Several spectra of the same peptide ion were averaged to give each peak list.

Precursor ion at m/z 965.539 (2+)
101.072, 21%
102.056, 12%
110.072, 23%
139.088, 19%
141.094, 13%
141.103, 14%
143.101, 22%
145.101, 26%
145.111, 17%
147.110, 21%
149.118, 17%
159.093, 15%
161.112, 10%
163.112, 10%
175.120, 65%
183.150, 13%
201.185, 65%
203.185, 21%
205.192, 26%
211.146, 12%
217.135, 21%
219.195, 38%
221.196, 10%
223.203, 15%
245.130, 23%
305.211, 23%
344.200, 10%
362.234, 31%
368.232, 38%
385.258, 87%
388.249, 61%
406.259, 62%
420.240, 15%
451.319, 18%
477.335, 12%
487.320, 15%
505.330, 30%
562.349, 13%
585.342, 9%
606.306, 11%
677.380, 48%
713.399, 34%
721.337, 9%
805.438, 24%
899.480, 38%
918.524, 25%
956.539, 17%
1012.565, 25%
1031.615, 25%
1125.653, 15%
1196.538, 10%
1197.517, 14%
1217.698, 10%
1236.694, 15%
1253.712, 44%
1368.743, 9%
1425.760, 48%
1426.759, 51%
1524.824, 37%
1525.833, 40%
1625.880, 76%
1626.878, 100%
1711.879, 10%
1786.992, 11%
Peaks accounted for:
1626.88 → b13-NH3 13C
385.26 → y3
1625.88 → b13-NH3
175.12 → y1
406.26 → b1
1426.76 → y13 13C
677.38 → b4
1425.76 → y13
1253.71 → y11
1525.83 → y14 13C
368.23 → y3-NH3
899.48 → y8
1524.82 → y14
713.40 → y7
505.33 → b2
1012.57 → y9
918.52 → b6
1031.62 → b7
805.44 → b5
305.21 → tag ion
101.07 → immonium Q
956.54 → precursor-H2O 2+
487.32 → b2-H2O
159.09 → immonium W
1236.69 → y11-NH3
1125.65 → y10
562.35 → b3
183.15 → int. PL-CO
102.06 → immonium E
211.15 → int. PL
477.34 → a2
1217.70 → b8
585.34 → y5
1368.74 → y12
Peptide: [+304.2054]-TVGDQLLWGAAEPLR - 0.99
Mods: an iTRAQ 8-plex tag on the N-terminus; Calculated mass: 1929.0627 Da; Bonds covered: 11 of 14; Residues the ladder does not order: G9-A10, A11-E12, P13-L14

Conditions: Sample origin: Escherichia coli. Fragmented using HCD.